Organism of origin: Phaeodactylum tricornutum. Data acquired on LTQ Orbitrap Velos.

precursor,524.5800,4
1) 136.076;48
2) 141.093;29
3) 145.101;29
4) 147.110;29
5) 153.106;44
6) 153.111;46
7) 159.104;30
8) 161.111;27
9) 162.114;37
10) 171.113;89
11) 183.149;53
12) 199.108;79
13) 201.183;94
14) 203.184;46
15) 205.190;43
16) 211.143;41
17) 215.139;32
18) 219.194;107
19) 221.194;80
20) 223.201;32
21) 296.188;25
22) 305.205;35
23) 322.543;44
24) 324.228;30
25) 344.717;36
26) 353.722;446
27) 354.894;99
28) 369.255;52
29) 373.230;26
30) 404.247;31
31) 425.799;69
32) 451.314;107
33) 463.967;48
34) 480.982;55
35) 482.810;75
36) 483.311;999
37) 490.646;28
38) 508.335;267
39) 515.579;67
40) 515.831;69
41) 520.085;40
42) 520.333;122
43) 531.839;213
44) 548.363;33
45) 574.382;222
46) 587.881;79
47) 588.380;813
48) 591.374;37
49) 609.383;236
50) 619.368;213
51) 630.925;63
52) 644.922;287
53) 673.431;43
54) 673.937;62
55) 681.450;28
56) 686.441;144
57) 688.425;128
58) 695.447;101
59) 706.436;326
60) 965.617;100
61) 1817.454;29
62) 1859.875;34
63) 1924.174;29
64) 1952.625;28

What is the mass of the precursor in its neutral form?
Multiplying (m/z − 1.00728) by 4 gives a neutral mass of 2094.291 Da.

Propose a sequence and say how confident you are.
{"(itraq8)-K(itraq8)IDPLLTPTGK(itraq8)": "99%"}

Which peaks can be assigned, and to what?
ion	m/z
int(TP-CO)	171.113
int(PL-CO)	183.149
int(TP)	199.108
int(PL)	211.143
int(LT)	215.139
y3-H2O++	296.188
int(PLL)	324.228
y4-H2O++	344.717
y4++	353.722
b1++	369.255
y5++	404.247
b2++	425.799
y1	451.314
b3++	483.311
y2	508.335
p-H2O++++	520.085
p-NH3++++	520.333
b4++	531.839
b5++	588.380
y3-H2O	591.374
y3	609.383
b6++	644.922
b7-H2O++	686.441
y4-H2O	688.425
b7++	695.447
y4	706.436
b3	965.617

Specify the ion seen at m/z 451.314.
Peak at m/z 451.314, assigned y1: the last residue (K), charge 1+.

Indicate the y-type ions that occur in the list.
y1, y2, y3, y4 and y5.